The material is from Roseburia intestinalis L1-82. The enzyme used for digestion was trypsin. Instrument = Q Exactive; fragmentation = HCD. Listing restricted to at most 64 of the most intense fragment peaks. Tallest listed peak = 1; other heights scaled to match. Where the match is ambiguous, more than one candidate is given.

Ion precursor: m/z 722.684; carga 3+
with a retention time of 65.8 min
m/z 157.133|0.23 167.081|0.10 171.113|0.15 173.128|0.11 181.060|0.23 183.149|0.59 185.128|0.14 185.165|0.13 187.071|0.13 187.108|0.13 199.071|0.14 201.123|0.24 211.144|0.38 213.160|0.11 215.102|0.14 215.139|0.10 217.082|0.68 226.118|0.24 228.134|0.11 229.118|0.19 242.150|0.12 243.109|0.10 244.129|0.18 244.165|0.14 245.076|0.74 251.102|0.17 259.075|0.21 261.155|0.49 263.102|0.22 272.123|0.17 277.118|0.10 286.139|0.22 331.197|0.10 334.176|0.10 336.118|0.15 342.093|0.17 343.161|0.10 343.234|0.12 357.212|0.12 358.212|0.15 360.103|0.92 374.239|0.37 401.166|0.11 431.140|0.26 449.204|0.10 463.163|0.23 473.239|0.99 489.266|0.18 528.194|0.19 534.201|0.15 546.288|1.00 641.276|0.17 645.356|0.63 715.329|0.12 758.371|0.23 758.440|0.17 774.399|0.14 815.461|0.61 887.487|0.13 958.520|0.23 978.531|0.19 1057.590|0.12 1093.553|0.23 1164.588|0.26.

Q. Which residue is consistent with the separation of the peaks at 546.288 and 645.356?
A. Taking the difference yields 99.068, in agreement with valine (V), residue mass 99.068.

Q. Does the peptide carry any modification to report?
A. Modifications to report: none.

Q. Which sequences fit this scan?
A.
1) DEDAPIFDVADYGLVGDLNK (confident, 99%)

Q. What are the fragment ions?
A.
internal VA	171.113
internal PI-CO	183.149
internal LV-CO	185.165
internal DA	187.071
internal DV-CO	187.108
internal DL-CO	201.123
internal PI	211.144
internal LV	213.160
internal DV	215.102
a(2)	217.082
internal LN	228.134
internal DL	229.118
y(2)-NH3	244.129
b(2)	245.076
y(2)	261.155
internal FD	263.102
internal VGD	272.123
internal DVA	286.139
internal YGL	334.176
internal DYG	336.118
b(3)-H2O	342.093
internal DLN	343.161
y(3)-NH3	357.212
internal PIF	358.212
b(3)	360.103
y(3)	374.239
internal DVAD	401.166
b(4)	431.140
internal VADY	449.204
internal PIFD	473.239
y(4)	489.266
b(5)	528.194
y(5)	546.288
b(6)	641.276
y(6)	645.356
y(7)	758.440
y(8)	815.461
y(9)	978.531
y(10)	1093.553
y(11)	1164.588

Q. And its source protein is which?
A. Caffeyl-CoA reductase-Etf complex subunit CarE (etfA, C7G573), residues 314 to 333.

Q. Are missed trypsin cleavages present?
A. None.

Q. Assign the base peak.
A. Peak m/z 546.288 -> y(5): the last 5 residues (GDLNK), charge 1+.